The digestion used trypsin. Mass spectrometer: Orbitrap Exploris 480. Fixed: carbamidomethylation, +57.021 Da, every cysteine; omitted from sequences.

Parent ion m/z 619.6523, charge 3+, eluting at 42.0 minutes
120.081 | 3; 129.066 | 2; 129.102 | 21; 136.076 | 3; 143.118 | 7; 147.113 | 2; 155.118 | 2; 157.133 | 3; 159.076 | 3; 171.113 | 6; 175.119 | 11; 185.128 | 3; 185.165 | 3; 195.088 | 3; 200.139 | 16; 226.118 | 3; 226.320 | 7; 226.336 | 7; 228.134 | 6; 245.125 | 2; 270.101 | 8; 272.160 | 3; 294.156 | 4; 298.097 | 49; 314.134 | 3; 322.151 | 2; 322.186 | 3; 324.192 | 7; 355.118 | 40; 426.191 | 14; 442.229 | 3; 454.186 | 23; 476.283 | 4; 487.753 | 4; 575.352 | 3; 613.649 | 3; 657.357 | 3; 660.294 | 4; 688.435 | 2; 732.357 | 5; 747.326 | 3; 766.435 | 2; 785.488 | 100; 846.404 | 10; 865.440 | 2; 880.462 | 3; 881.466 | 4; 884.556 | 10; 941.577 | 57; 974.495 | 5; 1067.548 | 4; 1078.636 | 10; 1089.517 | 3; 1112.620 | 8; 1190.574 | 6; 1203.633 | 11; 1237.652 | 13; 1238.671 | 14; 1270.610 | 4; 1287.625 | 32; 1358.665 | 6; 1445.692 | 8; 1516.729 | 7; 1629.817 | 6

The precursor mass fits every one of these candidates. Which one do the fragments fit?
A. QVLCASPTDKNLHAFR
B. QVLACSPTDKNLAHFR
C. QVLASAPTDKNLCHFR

Answer: C (QVLASAPTDKNLCHFR). How many b and y ions match? 5 for A, 6 for B and 15 for C.

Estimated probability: 99%
Fragment assignments:
| m/z | ion |
|---|---|
| 175.119 | y1+ |
| 322.186 | y2+ |
| 732.357 | y5+ |
| 846.404 | y6+ |
| 974.495 | y7+ |
| 487.753 | y7++ |
| 1089.517 | y8+ |
| 1190.574 | y9+ |
| 1287.625 | y10+ |
| 1358.665 | y11+ |
| 1445.692 | y12+ |
| 1516.729 | y13+ |
| 1629.817 | y14+ |
| 228.134 | b2+ |
| 1238.671 | b12+ |
| 1270.610 | y10-NH3+ |
| 324.192 | b3-NH3+ |
| 865.440 | b9-H2O+ |
| 200.139 | a2+ |
| 613.649 | parent-H2O+++ |
| 272.160 | internal LAS |
| 314.134 | internal PTD |
| 442.229 | internal PTDK |
| 120.081 | imm. F |
Apparently also in the isolation window: CHGVPLVTISR, 2+, precursor 619.84. Ions: b2+ 298.097, b3+ 355.118, b4+ 454.186, y4+ 476.283, y5+ 575.352, y6+ 688.435, y7+ 785.488, y8+ 884.556, y9+ 941.577, y10+ 1078.636